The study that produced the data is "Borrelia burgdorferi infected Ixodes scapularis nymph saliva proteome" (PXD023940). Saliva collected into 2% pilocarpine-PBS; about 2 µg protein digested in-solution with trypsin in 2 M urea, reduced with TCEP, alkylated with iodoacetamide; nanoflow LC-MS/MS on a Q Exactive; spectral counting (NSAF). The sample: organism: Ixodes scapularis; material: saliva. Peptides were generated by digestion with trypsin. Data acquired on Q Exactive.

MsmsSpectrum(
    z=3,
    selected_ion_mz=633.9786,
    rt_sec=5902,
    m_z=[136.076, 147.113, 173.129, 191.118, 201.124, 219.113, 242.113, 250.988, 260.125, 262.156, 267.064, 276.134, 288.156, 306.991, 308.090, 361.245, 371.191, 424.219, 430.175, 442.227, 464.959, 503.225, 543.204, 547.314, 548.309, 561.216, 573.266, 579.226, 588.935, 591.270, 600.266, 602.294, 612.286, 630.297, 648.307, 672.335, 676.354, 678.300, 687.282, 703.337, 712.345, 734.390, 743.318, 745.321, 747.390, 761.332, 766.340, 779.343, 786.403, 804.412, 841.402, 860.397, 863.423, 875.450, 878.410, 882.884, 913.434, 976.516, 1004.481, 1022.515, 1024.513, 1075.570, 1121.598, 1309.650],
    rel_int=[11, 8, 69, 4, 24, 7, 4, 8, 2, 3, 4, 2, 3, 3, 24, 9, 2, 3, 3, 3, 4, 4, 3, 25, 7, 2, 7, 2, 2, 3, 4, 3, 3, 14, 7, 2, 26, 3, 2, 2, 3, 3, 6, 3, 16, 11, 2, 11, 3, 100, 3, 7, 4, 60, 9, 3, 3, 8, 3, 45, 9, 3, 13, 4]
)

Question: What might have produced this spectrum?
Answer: SISTAMGMVFAGAEGETLK (confidence 0.99)

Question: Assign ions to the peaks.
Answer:
mz,ion
804.412,y8
173.129,a2
875.450,y9
1022.515,y10
676.354,y6
547.314,y5
201.124,b2
747.390,y7
630.297,b7-H2O
1121.598,y11
779.343,b8
761.332,b8-H2O
361.245,y3
878.410,b9
147.113,y1
573.266,b6-H2O
219.113,int FA
860.397,b9-H2O
648.307,b7
191.118,int FA-CO
1309.650,y13
242.113,int STA-H2O
442.227,b5-H2O
288.156,b3
841.402,y17-H2O++
786.403,y8-H2O
371.191,b4-H2O
276.134,int FAG
260.125,int STA

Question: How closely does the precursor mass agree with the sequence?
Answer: m/z (calc) = 633.9779; error = +1.1 ppm.

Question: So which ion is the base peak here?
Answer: m/z 804.412 is identified as y8, representing the last 8 residues (GAEGETLK), charge 1+.

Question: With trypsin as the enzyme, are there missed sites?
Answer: Missed cleavages: none.

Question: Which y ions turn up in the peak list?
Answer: y1, y3, y5, y6, y7, y8, y9, y10, y11 and y13.